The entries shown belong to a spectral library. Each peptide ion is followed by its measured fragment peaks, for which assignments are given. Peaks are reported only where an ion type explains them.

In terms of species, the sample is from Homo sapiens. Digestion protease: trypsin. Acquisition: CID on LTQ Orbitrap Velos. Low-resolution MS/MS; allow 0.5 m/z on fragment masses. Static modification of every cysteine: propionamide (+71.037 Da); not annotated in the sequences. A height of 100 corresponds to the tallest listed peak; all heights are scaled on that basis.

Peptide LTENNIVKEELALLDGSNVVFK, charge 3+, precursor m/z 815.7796
```
	294.3/60.6 "y2"
	393.3/25.5 "y3"
	606.6/32.6 "y5"
	642.4/31.4 "b11 2+"
	678.0/52.1 "b12 2+"
	693.5/49.6 "y6"
	725.7/27.2 "b13-H2O 2+"
	734.4/66.9 "b13 2+"
	750.4/84.7 "y7"
	767.3/49.9 "y14 2+"
	791.4/35.5 "b14 2+"
	865.5/100.0 "y8"
	866.6/32.1 "y8 isotope"
	978.7/76.6 "y9"
	994.9/31.3 "y18 2+"
	1027.5/86.2 "b19 2+"
	1076.7/38.4 "b20 2+"
	1150.2/76.2 "b21 2+"
	1354.9/25.5 "b12"
```
Assignment confidence: very high, 99%